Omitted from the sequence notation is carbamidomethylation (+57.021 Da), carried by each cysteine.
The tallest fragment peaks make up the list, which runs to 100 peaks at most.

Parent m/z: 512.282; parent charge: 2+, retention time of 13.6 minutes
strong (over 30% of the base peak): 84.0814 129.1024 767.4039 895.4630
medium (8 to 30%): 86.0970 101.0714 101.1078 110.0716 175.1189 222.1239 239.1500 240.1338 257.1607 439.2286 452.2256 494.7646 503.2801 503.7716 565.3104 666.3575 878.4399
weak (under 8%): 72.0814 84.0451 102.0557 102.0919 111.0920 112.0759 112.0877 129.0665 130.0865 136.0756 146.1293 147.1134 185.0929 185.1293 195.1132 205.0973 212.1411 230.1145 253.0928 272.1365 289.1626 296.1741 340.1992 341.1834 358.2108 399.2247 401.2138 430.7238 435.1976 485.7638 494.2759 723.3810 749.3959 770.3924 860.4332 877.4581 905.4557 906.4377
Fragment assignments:
84.05  imm(Q-NH3)
84.08  imm(K-NH3)
86.10  imm(L/I)
101.07  imm(Q)
101.11  a1+
112.09  imm(R-NH3)
136.08  imm(Y)
175.12  y1+
230.11  internal QT
239.15  b2-H2O+
240.13  b2-NH3+
257.16  b2+
272.14  y2-NH3+
289.16  y2+
340.20  b3-H2O+
341.18  b3-NH3+
358.21  b3+
435.20  y3-NH3+
439.23  y7-H2O++
452.23  y3+
503.28  p-H2O++
503.77  p-NH3++
565.31  y4+
666.36  y5+
749.40  y6-H2O+
767.40  y6+
877.46  y7-H2O+
878.44  y7-NH3+
895.46  y7+
Call: KQTTIYNR
Probability correct: 60%
Other possibilities: KQTTLYNR, probability 35%
Precursor neutral mass: 1022.549 Da

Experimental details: Taxon: Methylocystis hydrogenophila. Sample details: strain: SC2; material: cells. Digestion protease: trypsin. Spectra from Q Exactive.